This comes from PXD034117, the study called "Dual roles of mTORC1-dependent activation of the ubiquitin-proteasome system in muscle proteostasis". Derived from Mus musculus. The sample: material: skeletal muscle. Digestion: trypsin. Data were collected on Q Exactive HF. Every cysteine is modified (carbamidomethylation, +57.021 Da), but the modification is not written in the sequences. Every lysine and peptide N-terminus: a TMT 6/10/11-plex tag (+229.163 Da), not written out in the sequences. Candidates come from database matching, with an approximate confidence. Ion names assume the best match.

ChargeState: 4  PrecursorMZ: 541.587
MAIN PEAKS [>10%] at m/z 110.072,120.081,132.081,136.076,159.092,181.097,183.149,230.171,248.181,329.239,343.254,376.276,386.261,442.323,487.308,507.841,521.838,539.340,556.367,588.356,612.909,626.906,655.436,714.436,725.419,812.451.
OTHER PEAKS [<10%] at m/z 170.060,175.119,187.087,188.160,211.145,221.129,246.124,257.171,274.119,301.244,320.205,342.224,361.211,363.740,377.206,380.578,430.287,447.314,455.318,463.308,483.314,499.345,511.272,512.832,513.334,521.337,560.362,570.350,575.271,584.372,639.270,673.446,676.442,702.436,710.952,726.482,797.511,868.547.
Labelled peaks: y1+ +K at 376.276; y2+ +Y at 539.340; y3+ +W at 725.419; y4+ +S at 812.451; b1+ +V at 329.239; b2+ +T at 430.287; b3+ +G at 487.308; b4+ +T at 588.356; b6++ +PK at 521.838; b8++ +PI at 626.906; b9++ +V at 676.442; b4-H2O+ at 570.350; b6-H2O++ at 512.832; b10-H2O++ at 710.952; a1+ at 301.244; a4+ at 560.362; internal-PI-CO at 183.149; internal-PI at 211.145; internal-SW-CO at 246.124; internal-SW at 274.119; internal-PK at 455.318; internal-TPK at 556.367; imm(Y) at 136.076; imm(W) at 159.092; cleaved tag at 230.171
Best match: VTGTPKPIVSWYK - near certain
Elemental formula: C95[13C]12H170N19[15N]3O24; Monoisotopic mass: 2162.3072 Da; Matched intensity: 61%; Bond coverage: 10 of 12; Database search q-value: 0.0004; Taxon: Mus musculus